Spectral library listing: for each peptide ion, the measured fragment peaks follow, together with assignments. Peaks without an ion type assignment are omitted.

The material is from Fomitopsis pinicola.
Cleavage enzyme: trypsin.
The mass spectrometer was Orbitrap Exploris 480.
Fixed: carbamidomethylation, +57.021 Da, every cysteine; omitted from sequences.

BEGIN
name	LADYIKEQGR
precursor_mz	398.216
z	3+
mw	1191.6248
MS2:
[136.076:1000] (immonium Y)
[157.133:532] (a2)
[175.119:178] (y1)
[185.129:187] (b2)
[360.199:191] (y3)
[365.712:248] (y6^2)
[489.241:358] (y4)
[540.278:260] (y9^2)
[617.334:938] (y5)
[730.423:424] (y6)
END
How sure: secure, 99%

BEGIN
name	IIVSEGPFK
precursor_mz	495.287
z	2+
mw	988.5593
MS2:
[120.081:741] (immonium F)
[129.103:187] (y1-H2O)
[130.086:65] (y1-NH3)
[147.113:101] (y1)
[199.181:933] (a2)
[227.175:340] (b2)
[294.183:61] (y2)
[391.233:97] (y3)
[448.258:354] (y4)
[577.298:133] (y5)
[664.329:423] (y6)
[763.398:1000] (y7)
[876.480:135] (y8)
END
How sure: secure, 99%

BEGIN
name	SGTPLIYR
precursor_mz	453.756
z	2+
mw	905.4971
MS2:
[136.076:283] (immonium Y)
[145.061:134] (b2)
[158.093:69] (y1-NH3)
[175.119:310] (y1)
[183.149:290] (int(PL-CO))
[211.145:124] (int(PL))
[246.108:130] (b3)
[331.205:438] (y5^2)
[338.182:169] (y2)
[372.724:105] (y6-H2O^2)
[401.234:148] (y7-H2O^2)
[451.267:470] (y3)
[564.350:440] (y4)
[644.372:76] (y5-NH3)
[661.403:1000] (y5)
END
How sure: secure, 99%

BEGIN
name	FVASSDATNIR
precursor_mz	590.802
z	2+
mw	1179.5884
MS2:
[120.081:713] (immonium F)
[131.082:25] (int(AS-CO))
[143.118:27] (int(VA-CO))
[145.097:18] (int(AT-CO))
[159.077:41] (int(AS))
[171.112:22] (int(VA))
[173.091:15] (int(AT))
[175.120:85] (y1)
[216.099:22] (int(TN))
[219.149:926] (a2)
[247.144:383] (b2)
[288.205:19] (y2)
[318.182:45] (b3)
[379.693:18] (y7-H2O^2)
[385.225:14] (y3-NH3)
[402.246:24] (y3)
[503.298:44] (y4)
[574.333:199] (y5)
[689.355:113] (y6)
[776.391:199] (y7)
[846.403:16] (y8-NH3)
[863.424:315] (y8)
[893.412:23] (b9)
[916.451:61] (y9-H2O)
[934.459:1000] (y9)
[1033.526:51] (y10)
END
How sure: secure, 99%

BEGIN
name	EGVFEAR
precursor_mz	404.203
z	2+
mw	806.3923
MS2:
[120.081:1000] (immonium F)
[129.112:84] (immonium R)
[169.061:213] (b2-H2O)
[175.119:332] (y1)
[187.073:170] (b2)
[246.156:454] (y2)
[261.635:107] (y4^2)
[375.199:361] (y3)
[522.267:648] (y4)
[621.341:154] (y5)
[678.359:108] (y6)
END
How sure: secure, 99%